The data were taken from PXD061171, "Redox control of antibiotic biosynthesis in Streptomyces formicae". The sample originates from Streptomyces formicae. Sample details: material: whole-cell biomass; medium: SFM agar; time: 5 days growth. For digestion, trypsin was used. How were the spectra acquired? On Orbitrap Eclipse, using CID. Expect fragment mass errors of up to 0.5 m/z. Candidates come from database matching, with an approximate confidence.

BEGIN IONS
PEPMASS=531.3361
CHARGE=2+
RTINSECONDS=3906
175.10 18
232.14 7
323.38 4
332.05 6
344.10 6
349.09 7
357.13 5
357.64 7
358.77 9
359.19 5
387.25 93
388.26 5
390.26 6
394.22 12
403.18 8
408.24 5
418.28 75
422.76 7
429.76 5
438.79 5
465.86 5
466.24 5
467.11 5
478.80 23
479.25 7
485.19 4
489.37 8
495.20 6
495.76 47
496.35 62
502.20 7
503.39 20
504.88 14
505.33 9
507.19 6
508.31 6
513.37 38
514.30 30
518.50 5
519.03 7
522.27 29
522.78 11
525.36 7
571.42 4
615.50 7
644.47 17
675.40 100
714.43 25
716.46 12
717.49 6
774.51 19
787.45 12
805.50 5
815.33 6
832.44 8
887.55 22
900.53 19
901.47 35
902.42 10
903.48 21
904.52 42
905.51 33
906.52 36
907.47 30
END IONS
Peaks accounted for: 175.10 is y1, 387.25 is y3, 502.20 is y4, 644.47 is y6, 418.28 is b1, 489.37 is b2, 675.40 is b4, 774.51 is b5, 887.55 is b6, 485.19 is y4-17, 390.26 is a1, 522.27 is precursor-18^2, 388.26 is y3 13C
Hits:
  [TMTpro]-IAADVLR: confident, 98%
Modified residues: a TMTpro tag on the N-terminus
Chemical formula: C41[13C]7H85N11[15N]2O13
Calculated mass: 1060.6565 Da
Explained intensity: 36%
Backbone bonds with an ion: 6 of 6
Measured neutral mass: 1060.658 Da
Order not shown by the fragments: none